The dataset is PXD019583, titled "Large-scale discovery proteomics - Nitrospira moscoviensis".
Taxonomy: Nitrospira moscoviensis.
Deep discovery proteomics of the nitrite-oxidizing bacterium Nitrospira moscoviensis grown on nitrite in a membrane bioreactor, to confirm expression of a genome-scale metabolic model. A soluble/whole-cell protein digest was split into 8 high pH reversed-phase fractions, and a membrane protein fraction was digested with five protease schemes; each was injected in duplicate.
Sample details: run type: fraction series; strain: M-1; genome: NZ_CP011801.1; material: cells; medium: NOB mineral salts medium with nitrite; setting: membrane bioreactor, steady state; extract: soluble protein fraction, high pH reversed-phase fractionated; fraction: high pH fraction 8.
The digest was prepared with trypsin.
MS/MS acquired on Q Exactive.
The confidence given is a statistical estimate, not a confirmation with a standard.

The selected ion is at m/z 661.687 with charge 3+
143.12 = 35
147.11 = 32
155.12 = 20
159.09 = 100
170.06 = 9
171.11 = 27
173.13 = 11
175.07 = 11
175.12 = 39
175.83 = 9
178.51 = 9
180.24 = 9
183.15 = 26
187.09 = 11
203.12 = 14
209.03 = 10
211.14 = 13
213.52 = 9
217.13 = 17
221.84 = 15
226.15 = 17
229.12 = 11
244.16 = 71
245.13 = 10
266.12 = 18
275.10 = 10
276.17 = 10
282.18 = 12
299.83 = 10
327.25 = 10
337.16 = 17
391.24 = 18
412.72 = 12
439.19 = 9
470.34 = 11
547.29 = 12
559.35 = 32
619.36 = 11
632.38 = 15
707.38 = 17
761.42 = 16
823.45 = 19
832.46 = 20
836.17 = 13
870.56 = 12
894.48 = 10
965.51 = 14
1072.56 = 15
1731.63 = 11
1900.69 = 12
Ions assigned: y1 +K (147.11), y2 +P (244.16), y3 +F (391.24), y6 +AGL (632.38), y7 +E (761.42), y8 +A (832.46), b3 +GHA (266.12), b4 +A (337.16), b6 +PL (547.29), b8 +LY (823.45), b9 +A (894.48), b10 +A (965.51), y2-H2O (226.15), y10-NH3 (1072.56), int(GL-CO) (143.12), int(GL) (171.11), int(PL-CO) (183.15), int(PL) (211.14), int(FP-CO) (217.13), int(FP) (245.13), int(APL) (282.18), W immonium (159.09)
Leading candidate: GHAAPLLYAAWAEAGLFPK [firm]
Modifications: none
Explained intensity: 59%
Backbone bonds with an ion: 12 of 18
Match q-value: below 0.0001
Protein match: Transketolase (Tktl, A0A0K2GG43)
Species: Nitrospira moscoviensis
Residues whose order the peaks leave open: G1-A3, P5-L6, L7-Y8, A14-L16